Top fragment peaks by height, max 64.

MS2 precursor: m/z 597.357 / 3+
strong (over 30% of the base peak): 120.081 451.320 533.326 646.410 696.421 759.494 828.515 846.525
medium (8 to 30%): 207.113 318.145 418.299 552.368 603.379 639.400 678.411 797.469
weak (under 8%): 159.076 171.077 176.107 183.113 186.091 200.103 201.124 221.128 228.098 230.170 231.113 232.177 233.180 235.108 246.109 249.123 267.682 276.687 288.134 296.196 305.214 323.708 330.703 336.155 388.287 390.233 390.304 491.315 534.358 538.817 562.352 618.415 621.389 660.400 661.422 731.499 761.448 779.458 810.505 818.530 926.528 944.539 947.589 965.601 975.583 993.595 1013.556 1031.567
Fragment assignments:
mz,ion
451.320,y1
552.368,y2
276.687,y2^2
639.400,y3
696.421,y4
797.469,y5
944.539,y6
1031.567,y7
418.299,b1
533.326,b2
646.410,b3
759.494,b4
846.525,b5
993.595,b6
534.358,y2-H2O
267.682,y2-H2O^2
621.389,y3-H2O
678.411,y4-H2O
779.458,y5-H2O
390.233,y5-H2O^2
926.528,y6-H2O
1013.556,y7-H2O
828.515,b5-H2O
975.583,b6-H2O
390.304,a1
618.415,a3
731.499,a4
818.530,a5
965.601,a6
159.076,int(TG)
183.113,int(LS-H2O)
201.124,int(LS)
207.113,int(SF-CO)
221.128,int(FT-CO)
228.098,int(TGS-H2O)
231.113,int(FT-H2O)
235.108,int(SF)
246.109,int(TGS)
249.123,int(FT)
318.145,int(SFT-H2O)
336.155,int(SFT)
120.081,Imm-F
305.214,tag ion
Candidate: [TMTpro]-IDLLSFTGSTK[TMTpro] 99%
Mods: a TMTpro tag on the N-terminus and a TMTpro tag on K11
Calculated monoisotopic mass: 1789.0482 Da
Cleavages seen: 10 of 10
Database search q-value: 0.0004
Protein: Alpha-aminoadipic semialdehyde dehydrogenase (ALDH7A1, A0A9F2KV25)
Protein's organism: Python bivittatus
Observed mass: 1789.049 Da
Order not fixed by the main ion series: none

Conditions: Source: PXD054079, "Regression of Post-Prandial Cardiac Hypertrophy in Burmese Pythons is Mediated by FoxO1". organism=Python bivittatus. Sample conditions: material: heart ventricle tissue; mixed: pooled feeding timepoints (TMT multiplex). Digestion of the proteins employed trypsin. Mass spectrometer used: Q Exactive HF-X. Charge deconvolution was applied to those fragments whose charge was readable.